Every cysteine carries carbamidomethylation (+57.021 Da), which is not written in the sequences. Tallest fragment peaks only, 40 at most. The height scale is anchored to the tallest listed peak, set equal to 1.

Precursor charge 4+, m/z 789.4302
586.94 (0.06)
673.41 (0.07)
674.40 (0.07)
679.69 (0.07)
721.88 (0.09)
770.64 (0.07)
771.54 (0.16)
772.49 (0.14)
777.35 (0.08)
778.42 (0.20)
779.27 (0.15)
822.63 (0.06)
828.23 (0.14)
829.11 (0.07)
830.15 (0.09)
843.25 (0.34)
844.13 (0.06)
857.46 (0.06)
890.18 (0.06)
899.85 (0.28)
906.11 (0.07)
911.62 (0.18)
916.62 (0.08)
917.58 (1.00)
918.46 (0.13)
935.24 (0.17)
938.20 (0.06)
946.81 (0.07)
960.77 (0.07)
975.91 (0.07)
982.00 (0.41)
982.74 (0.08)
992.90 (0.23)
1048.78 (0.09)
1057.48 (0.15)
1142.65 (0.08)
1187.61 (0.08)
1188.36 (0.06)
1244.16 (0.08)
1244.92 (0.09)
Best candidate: EYIPAVQAGLEDALENGVLAGFPLIDIKAK
Est. probability: 0.90
PTMs: none; Calculated mass: 3153.6962 Da; Share of listed intensity explained: 47%; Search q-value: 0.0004; Species: Bacillus subtilis
Fragment annotation:
673.41 b6
778.42 y15++
828.23 y24+++
843.25 y16++
857.46 b16++
899.85 y17++
917.58 y27+++
935.24 y18++
992.90 y19++
1057.48 y20++

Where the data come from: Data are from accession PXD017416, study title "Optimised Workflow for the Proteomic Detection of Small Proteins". The sample material stems from Bacillus subtilis subsp. subtilis str. 168. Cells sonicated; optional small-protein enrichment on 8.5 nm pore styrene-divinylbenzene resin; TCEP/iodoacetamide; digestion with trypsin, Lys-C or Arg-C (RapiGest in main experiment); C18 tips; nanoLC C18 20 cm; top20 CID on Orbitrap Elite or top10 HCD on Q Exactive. The digest was prepared with trypsin. Fragmentation: CID. Fragment tolerance: 0.5 m/z.